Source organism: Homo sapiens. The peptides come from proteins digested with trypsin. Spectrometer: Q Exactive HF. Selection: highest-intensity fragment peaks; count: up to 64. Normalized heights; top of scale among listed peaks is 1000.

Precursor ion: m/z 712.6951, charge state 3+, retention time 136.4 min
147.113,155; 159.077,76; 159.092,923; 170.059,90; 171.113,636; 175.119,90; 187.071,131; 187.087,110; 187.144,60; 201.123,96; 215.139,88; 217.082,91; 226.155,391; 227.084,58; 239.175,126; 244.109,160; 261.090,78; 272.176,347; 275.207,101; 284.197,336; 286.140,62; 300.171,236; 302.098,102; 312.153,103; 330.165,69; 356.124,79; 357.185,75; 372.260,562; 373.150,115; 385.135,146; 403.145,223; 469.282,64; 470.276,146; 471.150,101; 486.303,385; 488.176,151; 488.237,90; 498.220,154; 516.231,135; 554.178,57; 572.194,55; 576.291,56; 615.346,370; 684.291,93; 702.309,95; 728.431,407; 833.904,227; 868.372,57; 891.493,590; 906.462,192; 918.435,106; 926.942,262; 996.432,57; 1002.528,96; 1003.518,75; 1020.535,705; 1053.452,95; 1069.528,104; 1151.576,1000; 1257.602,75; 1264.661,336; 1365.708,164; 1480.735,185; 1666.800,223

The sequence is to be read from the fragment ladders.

Precursor m/z = 712.6951, charge = 3+, neutral mass = 2135.063 Da.

The y series goes from the C-terminus, and its starting value is water plus a proton (19.018):
y1 147.113: +128.095 = K
y2 275.207: +128.094 = K
y3 372.260: +97.053 = P
y4 486.303: +114.043 = N
y5 615.346: +129.043 = E
y6 728.431: +113.085 = L/I
y7 891.493: +163.062 = Y
y8 1020.535: +129.042 = E
y9 1151.576: +131.041 = M
y10 1264.661: +113.085 = L/I
y11 1365.708: +101.047 = T
y12 1480.735: +115.027 = D
y ion 1666.800: +186.065 = possibly W, or A + D, or E + G
Remaining mass between the last y ion and MH+: 469.27 = an open gap

With a proton (1.007) as the starting point, the b ladder from the N-terminus reads:
b2 171.113: +170.106 = possibly A + V, or G + L/I
b3 284.197: +113.084 = L/I
b4 470.276: +186.079 = W

Combined: [170.106 Da]LW[186.065 Da]DTLMEYLENPKK. These steps give only the mass of each gap. Any L could be I.

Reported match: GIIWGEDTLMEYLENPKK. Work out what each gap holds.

- GI: calculated 170.106, observed 170.106
- GE: calculated 186.064, observed 186.065
The whole peptide comes to 2135.061 Da, against 2135.063 measured.

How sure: 0.99
Peak assignments:
147.11 y1
159.08 internal GE-CO
159.09 imm(W)
171.11 b2
187.07 internal GE
187.14 internal TL-CO
215.14 internal TL
217.08 internal DT
226.16 internal PK
244.11 internal WG
261.09 internal ME
272.18 internal IW-CO
275.21 y2
284.20 b3
300.17 internal IW
302.10 internal GED
312.15 internal DTL-H2O
330.17 internal DTL
372.26 y3
373.15 internal WGE
403.15 internal GEDT
469.28 y4-NH3
470.28 b4
486.30 y4
488.18 internal WGED
576.29 y9++
615.35 y5
728.43 y6
833.90 y14++
891.49 y7
918.44 y15-NH3++
926.94 y15++
1002.53 y8-H2O
1003.52 y8-NH3
1020.54 y8
1151.58 y9
1264.66 y10
1365.71 y11
1480.74 y12
1666.80 y14